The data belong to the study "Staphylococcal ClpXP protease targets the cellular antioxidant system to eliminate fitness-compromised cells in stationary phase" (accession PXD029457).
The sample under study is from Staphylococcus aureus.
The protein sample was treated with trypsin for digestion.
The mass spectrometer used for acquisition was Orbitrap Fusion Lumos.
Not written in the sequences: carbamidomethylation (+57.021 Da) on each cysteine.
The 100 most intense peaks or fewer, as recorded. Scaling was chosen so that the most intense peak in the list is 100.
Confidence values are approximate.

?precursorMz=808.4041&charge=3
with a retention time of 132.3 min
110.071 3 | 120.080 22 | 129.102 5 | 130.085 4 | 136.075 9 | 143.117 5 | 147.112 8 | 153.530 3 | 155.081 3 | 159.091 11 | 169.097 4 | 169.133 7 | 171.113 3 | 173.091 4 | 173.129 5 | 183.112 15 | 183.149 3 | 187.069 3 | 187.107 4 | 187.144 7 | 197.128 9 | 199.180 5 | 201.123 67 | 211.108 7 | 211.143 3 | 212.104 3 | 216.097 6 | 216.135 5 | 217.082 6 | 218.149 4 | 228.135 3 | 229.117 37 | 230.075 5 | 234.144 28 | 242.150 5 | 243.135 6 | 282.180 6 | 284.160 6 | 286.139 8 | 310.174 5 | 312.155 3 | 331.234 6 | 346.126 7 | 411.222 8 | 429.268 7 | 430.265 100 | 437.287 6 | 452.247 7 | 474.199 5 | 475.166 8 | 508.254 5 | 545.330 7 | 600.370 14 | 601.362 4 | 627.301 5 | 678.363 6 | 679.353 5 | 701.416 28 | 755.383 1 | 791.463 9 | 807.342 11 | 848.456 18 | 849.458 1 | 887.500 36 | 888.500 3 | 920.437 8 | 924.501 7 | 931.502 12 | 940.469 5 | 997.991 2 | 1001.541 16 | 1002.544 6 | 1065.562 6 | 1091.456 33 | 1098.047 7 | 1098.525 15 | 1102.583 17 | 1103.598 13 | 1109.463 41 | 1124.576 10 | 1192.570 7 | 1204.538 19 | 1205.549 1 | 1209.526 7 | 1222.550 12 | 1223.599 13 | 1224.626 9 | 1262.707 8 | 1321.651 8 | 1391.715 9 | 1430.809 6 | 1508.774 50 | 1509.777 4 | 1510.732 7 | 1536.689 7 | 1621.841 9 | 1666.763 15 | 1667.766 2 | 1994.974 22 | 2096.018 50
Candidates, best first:
- EVVTDEEIGDIVSQWTGIPVSK plus a sodium ion in place of a proton (+21.982 Da), site not determined, probability 0.90
Protein match: Chaperone protein ClpB (clpB, Q99VB5); Observed mass: 2422.190 Da
Peak labels:
mz,ion
430.265,y4
201.123,a2
1508.774,y14
2096.018,y19
1109.463,b10
229.117,b2
887.500,y8
1091.456,b10-H2O
701.416,y7
234.144,y2
1994.974,y18
1204.538,b11-H2O
1102.583,y10
600.370,y6
1222.550,b11
159.091,W immonium
1621.841,y15
197.128,PV internal
411.222,b4-H2O
475.166,TDEE internal
147.112,y1
1098.047,y20++
211.108,b2-H2O
1536.689,b14
169.133,PV-CO internal
346.126,TDE internal
216.097,SQ internal
217.082,TD internal
284.160,PVS internal
243.135,EI internal
940.469,y17++
129.102,y1-H2O
310.174,b3-H2O
216.135,y2-H2O
143.117,IG-CO internal
130.085,y1-NH3
1509.777,y14 isotope
169.097,VS-H2O internal
187.107,VS internal
171.113,IG internal
183.149,IP-CO internal
888.500,y8 isotope
211.143,IP internal
997.991,y18++
1205.549,b11-H2O isotope